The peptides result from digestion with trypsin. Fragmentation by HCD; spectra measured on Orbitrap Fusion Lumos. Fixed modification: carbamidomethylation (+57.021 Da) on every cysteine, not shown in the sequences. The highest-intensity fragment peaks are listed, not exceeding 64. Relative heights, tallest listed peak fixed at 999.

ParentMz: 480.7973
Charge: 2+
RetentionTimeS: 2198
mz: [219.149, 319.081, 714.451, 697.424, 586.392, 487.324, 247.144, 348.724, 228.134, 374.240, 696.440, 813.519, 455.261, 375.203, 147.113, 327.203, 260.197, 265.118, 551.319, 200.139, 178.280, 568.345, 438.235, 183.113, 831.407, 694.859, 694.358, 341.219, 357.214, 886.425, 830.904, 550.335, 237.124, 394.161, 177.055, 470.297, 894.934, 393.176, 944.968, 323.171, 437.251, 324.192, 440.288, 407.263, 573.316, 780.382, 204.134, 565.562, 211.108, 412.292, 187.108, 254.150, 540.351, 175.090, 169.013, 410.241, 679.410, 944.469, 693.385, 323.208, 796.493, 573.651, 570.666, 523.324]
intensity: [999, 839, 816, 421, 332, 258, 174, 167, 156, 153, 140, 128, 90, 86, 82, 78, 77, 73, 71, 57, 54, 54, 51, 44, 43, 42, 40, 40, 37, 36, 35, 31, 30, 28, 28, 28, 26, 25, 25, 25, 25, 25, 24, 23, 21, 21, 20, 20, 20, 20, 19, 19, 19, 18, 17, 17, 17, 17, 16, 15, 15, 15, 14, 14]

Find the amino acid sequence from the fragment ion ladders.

Since the precursor at m/z 480.7973 has charge 2+, its neutral mass is 959.580 Da.

We read the y series from the C-terminus, starting from water plus a proton (19.018):
y1 147.113: +128.095 = K
y2 260.197: +113.084 = L/I
y3 374.240: +114.043 = N
y4 487.324: +113.084 = L/I
y5 586.392: +99.068 = V
y6 714.451: +128.059 = Q
y7 813.519: +99.068 = V
Subtracting the last y ion from MH+: 147.07 = F

b ions, from the N-terminus, starting at a proton (1.007):
b2 247.144: +246.137 = possibly F + V
b3 375.203: +128.059 = Q

Spectrum assigned to FVQVLNIK (calc. 959.580 Da). The steps do not tell L from I, so the letters chosen there are not shown by the ladders.

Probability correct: 0.99
Peak assignments:
y1+	147.113
int(VQ-CO)	200.139
a2+	219.149
int(VQ)	228.134
b2+	247.144
y2+	260.197
int(VQV)	327.203
int(QVL)	341.219
y3-NH3+	357.214
y3+	374.240
b3+	375.203
y7++	407.263
int(VQVL)	440.288
int(QVLN)	455.261
y4-NH3+	470.297
y4+	487.324
y5+	586.392
y6-NH3+	697.424
y6+	714.451
y7-NH3+	796.493
y7+	813.519